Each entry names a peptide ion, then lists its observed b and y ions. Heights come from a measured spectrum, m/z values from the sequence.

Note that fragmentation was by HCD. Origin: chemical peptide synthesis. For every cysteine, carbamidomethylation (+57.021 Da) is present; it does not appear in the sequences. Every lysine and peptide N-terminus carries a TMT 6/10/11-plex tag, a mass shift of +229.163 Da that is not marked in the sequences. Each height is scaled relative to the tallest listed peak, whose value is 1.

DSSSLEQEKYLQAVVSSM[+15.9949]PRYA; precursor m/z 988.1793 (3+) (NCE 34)
345.197=1.00 [b1];432.229=0.33 [b2];506.272=0.50 [y4];519.261=0.25 [b3];606.293=0.33 [b4];
719.377=0.25 [b5];731.893=0.83 [b9++];813.425=0.92 [b10++];827.372=0.17 [y7];848.420=0.50 [b6];
869.967=0.75 [b11++];933.996=0.83 [b12++];969.515=0.75 [b13++];976.478=0.25 [b7];1019.049=0.50 [b14++];
1025.508=0.08 [y9];1068.583=0.17 [b15++];1096.546=0.17 [y10];1105.521=0.25 [b8];1112.099=0.08 [b16++];
1122.580=0.08 [y17++];1277.659=0.08 [b19++]

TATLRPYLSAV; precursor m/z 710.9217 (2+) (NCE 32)
331.218=0.25 [b1];402.255=0.25 [b2];503.303=0.50 [b3];616.387=1.00 [b4];805.457=0.75 [y7];
1019.588=0.25 [y9];1090.625=0.50 [y10]

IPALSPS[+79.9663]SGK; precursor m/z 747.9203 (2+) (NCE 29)
343.254=1.00 [b1];376.276=0.15 [y1];392.694=0.01 [y5++];433.297=0.04 [y2];440.307=0.01 [b2];
511.344=0.05 [b3];520.329=0.12 [y3];576.797=0.09 [y9++];624.428=0.09 [b4];711.460=0.15 [b5];
784.380=0.04 [y5];871.412=0.02 [y6];1152.586=0.14 [y9]

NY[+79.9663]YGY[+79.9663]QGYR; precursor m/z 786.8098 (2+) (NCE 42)
175.119=1.00 [y1];338.182=0.25 [y2];344.213=0.54 [b1];395.204=0.29 [y3];523.262=0.12 [y4];
587.243=0.43 [b2];750.306=0.26 [b3];766.292=0.06 [y5];807.328=0.57 [b4];823.313=0.11 [y6];
986.377=0.11 [y7];1050.357=0.13 [b5];1178.416=0.05 [b6];1398.501=0.07 [b8]

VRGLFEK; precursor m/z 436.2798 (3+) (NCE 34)
243.174=0.37 [b2++];253.163=0.01 [y2++];271.684=0.18 [b3++];326.697=0.14 [y3++];328.226=0.09 [b4++];
329.239=0.11 [b1];376.276=0.98 [y1];401.760=0.14 [b5++];466.282=0.32 [b6++];485.340=0.01 [b2];
489.800=0.05 [y6++];505.318=1.00 [y2];652.387=0.32 [y3];655.445=0.02 [b4];765.471=0.03 [y4];
802.514=0.02 [b5];822.492=0.08 [y5];931.556=0.03 [b6]

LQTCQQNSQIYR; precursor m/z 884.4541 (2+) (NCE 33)
175.119=0.65 [y1];338.182=0.24 [y2];343.254=1.00 [b1];451.266=0.11 [y3];471.313=0.62 [b2];
572.361=0.22 [b3];579.325=0.07 [y4];666.357=0.11 [y5];732.391=0.19 [b4];780.400=0.10 [y6];
860.450=0.20 [b5];908.458=0.11 [y7];988.508=0.15 [b6];1036.517=0.08 [y8];1102.551=0.11 [b7];
1189.583=0.07 [b8];1196.548=0.13 [y9];1297.595=0.22 [y10];1317.642=0.11 [b9];1425.654=0.24 [y11];
1430.726=0.06 [b10];1593.789=0.08 [b11]

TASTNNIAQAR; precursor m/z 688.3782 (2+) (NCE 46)
175.119=1.00 [y1];246.156=0.19 [y2];331.218=0.45 [b1];374.215=0.07 [y3];402.255=0.29 [b2];
445.252=0.22 [y4];489.287=0.32 [b3];558.336=0.10 [y5];590.335=0.27 [b4];672.379=0.09 [y6];
704.378=0.49 [b5];786.422=0.07 [y7];818.421=0.62 [b6];931.505=0.13 [b7];1045.538=0.07 [y10]

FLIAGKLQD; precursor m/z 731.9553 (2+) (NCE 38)
377.239=0.30 [b1];490.323=0.29 [b2];544.865=0.12 [b6++];601.407=0.08 [b7++];603.407=0.18 [b3];
665.437=0.11 [b8++];674.444=0.14 [b4];731.465=0.03 [b5];732.445=1.00 [y4];789.467=0.12 [y5];
860.504=0.17 [y6];973.588=0.09 [y7];1086.672=0.07 [y8]

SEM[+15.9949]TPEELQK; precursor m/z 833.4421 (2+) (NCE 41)
317.202=0.41 [b1];376.276=0.63 [y1];446.245=0.77 [b2];504.334=0.45 [y2];593.280=0.10 [b3];
617.418=0.36 [y3];694.328=0.07 [b4];746.461=0.20 [y4];875.504=0.07 [y5];920.423=0.03 [b6];
972.556=1.00 [y6];1049.466=0.04 [b7];1073.604=0.10 [y7]

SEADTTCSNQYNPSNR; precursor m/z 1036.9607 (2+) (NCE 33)
175.119=0.25 [y1];289.162=0.05 [y2];317.202=0.20 [b1];446.245=0.55 [b2];473.247=0.50 [y4];
517.282=0.15 [b3];587.290=0.15 [y5];632.309=1.00 [b4];733.357=0.20 [b5];750.353=0.15 [y6];
834.404=0.15 [b6];878.411=0.15 [y7];992.454=0.15 [y8];994.435=0.15 [b7];1079.486=0.15 [y9];
1081.467=0.10 [b8];1195.510=0.15 [b9];1239.517=0.20 [y10];1323.568=0.25 [b10];1340.565=0.20 [y11];
1441.612=0.75 [y12];1486.632=0.15 [b11];1556.639=0.15 [y13];1600.675=0.25 [b12];1627.677=0.20 [y14];
1756.719=0.05 [y15]

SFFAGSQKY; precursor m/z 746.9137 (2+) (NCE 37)
317.202=0.98 [b1];464.271=0.88 [b2];539.339=0.65 [y2];611.339=1.00 [b3];656.377=0.42 [b8++];
667.398=0.35 [y3];682.376=0.70 [b4];739.398=0.47 [b5];754.430=0.34 [y4];811.451=0.92 [y5];
826.430=0.43 [b6];882.488=0.73 [y6];954.488=0.36 [b7];1029.557=0.48 [y7];1176.625=0.41 [y8]

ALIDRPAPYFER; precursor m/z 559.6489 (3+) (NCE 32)
175.119=0.59 [y1];226.119=0.01 [y3++];301.207=0.10 [b1];304.162=0.03 [y2];356.177=0.12 [y5++];
399.755=0.86 [b5++];414.291=0.27 [b2];440.222=0.03 [y7++];448.282=0.02 [b6++];451.230=0.05 [y3];
483.800=0.19 [b7++];518.272=0.82 [y8++];527.375=0.30 [b3];532.327=0.03 [b8++];575.786=0.02 [y9++];
613.858=0.51 [b9++];632.328=0.04 [y10++];642.402=0.59 [b4];687.393=0.44 [b10++];688.870=0.13 [y11++];
711.346=0.66 [y5];751.914=0.90 [b11++];782.383=0.08 [y6];798.503=0.02 [b5];879.436=1.00 [y7]